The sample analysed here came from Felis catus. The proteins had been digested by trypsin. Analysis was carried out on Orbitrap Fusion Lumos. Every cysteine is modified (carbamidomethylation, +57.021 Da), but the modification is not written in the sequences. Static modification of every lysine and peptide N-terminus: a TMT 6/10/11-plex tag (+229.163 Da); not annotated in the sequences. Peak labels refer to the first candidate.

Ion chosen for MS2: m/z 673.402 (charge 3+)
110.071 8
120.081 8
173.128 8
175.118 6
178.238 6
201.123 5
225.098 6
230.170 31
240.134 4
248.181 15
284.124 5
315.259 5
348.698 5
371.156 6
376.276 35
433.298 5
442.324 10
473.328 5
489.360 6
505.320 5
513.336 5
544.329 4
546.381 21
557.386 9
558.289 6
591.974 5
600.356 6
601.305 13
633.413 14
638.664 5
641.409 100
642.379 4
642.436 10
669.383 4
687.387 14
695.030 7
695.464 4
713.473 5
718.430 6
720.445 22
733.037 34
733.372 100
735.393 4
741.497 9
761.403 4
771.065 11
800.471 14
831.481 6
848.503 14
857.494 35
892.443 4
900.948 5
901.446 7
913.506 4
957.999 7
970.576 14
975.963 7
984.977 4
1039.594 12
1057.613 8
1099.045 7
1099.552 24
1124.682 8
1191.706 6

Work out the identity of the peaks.
376.276 = y1 +K, 489.360 = y2 +I, 546.381 = y3 +G, 633.413 = y4 +S, 720.445 = y5 +S, 848.503 = y6 +Q, 600.356 = b3 +QLE, 687.387 = b4 +S, 800.471 = b5 +L, 857.494 = b6 +G, 970.576 = b7 +I, 1057.613 = b8 +S, 831.481 = y6-NH3, 669.383 = b4-H2O, 1039.594 = b8-H2O, 230.170 = intact tag

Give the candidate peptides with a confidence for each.
QLESLGISLQSSGIK, 0.99

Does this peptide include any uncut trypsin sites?
It has none.

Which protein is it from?
Kinesin family member 13B (KIF13B, A0ABI7YWQ4), residues 482 to 496.

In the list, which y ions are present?
y1, y2, y3, y4, y5 and y6.

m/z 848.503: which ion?
The peak at m/z 848.503 comes from y6, that is, the last 6 residues (QSSGIK), charge 1+.